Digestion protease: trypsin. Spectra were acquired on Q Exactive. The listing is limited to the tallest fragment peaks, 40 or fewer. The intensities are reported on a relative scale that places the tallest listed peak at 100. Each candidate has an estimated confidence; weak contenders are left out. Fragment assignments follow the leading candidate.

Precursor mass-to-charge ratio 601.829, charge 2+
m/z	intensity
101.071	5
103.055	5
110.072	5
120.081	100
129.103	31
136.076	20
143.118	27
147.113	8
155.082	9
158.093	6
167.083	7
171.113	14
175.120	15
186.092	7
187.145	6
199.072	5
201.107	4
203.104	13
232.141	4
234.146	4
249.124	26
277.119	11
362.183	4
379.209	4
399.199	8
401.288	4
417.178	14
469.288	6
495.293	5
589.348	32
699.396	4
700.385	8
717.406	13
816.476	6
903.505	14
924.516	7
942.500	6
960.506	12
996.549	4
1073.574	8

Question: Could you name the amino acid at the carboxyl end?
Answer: The residue is arginine (R).

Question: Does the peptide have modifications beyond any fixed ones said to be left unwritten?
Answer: Negative.

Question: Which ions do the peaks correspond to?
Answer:
175.120  y1 +R
232.141  y2 +G
379.209  y3 +F
589.348  y5 +PI
717.406  y6 +Q
816.476  y7 +V
903.505  y8 +S
171.113  b2 +GL
158.093  y1-NH3
362.183  y3-NH3
700.385  y6-NH3
143.118  a2
101.071  imm. Q
120.081  imm. F

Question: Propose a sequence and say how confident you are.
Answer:
- GLESVQPIFGR: confident, 99%

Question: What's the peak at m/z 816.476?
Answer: For m/z 816.476, the assignment is y7: the last 7 residues (VQPIFGR), charge 1+.

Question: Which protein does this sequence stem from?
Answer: UDP-N-acetylmuramoyl-tripeptide--D-alanyl-D-alanine ligase (murF, A0AAE6IUV5, Treponema phagedenis), residues 318 to 328.

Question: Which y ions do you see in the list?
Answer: y1, y2, y3, y5, y6, y7 and y8.

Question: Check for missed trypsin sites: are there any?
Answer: Zero.